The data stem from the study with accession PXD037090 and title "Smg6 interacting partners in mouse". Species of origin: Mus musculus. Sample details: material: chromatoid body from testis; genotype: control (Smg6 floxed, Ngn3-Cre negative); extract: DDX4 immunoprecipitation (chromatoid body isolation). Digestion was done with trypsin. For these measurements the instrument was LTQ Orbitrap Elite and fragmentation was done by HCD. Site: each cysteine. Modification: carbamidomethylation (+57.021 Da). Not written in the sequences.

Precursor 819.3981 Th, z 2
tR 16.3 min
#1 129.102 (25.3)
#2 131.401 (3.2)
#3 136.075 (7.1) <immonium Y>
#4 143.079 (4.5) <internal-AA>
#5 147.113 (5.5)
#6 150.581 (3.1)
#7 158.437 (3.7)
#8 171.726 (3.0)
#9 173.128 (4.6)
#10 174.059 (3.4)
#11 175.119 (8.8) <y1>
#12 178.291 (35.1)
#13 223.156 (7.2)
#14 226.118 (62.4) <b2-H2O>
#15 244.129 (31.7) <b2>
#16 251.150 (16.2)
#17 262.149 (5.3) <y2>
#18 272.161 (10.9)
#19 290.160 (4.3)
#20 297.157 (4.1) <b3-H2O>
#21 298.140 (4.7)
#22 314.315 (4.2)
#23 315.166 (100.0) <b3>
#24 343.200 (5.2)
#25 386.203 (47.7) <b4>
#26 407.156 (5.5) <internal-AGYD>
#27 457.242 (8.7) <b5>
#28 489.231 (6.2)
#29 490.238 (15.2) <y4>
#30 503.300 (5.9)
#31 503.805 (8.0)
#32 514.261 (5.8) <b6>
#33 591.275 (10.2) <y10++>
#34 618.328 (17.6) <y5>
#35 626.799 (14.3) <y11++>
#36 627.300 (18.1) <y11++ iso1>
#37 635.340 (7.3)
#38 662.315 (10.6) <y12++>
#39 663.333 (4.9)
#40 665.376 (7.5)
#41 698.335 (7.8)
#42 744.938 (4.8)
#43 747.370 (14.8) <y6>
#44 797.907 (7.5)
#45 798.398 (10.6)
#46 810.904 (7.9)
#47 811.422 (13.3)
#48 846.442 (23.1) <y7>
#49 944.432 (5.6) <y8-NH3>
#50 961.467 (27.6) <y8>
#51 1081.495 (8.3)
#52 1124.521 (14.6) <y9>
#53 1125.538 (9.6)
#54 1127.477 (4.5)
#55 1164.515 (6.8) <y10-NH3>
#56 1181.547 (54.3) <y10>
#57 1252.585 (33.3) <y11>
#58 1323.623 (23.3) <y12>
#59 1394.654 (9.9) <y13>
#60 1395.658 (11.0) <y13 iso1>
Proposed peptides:
1. [Carbamyl]-SLAAAGYDVEKNNSR (confidence 90%)
Modifications: carbamylation on the N-terminus | Explained intensity: 70% | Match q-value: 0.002 | From protein: Histone H1.1 (H1-1, P43275) | Protein's organism: Mus musculus | Precursor neutral mass: 1636.782 Da | Order not fixed by the main ion series: S1-L2